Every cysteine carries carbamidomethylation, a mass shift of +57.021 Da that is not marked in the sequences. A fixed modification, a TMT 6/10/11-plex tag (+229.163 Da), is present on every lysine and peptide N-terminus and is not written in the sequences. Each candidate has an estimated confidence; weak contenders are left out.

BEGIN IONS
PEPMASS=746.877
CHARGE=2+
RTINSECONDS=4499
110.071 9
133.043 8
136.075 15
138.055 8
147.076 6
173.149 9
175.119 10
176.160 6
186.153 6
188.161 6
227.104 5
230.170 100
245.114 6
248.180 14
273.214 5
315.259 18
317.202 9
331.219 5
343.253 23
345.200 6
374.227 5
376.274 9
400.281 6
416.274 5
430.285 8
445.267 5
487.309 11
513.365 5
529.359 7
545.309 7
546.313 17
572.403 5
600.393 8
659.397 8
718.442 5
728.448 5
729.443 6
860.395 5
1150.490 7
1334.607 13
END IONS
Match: IGICVEECQR
Estimated confidence: low
Precursor neutral mass: 1491.739 Da
Peak identities:
ion	m/z
imm C(cam)	133.043
y1	175.119
tag ion	230.170
a1	315.259
b1	343.253
b2	400.281
b3	513.365
y9	1150.490

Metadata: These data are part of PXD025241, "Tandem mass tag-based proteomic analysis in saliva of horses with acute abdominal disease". The biological material was derived from Equus caballus. Recorded for this sample: material: saliva; mixed conditions: acute abdominal disease and healthy horses with pooled internal standard. The protein sample was treated with trypsin for digestion. Instrument used: Q Exactive Plus.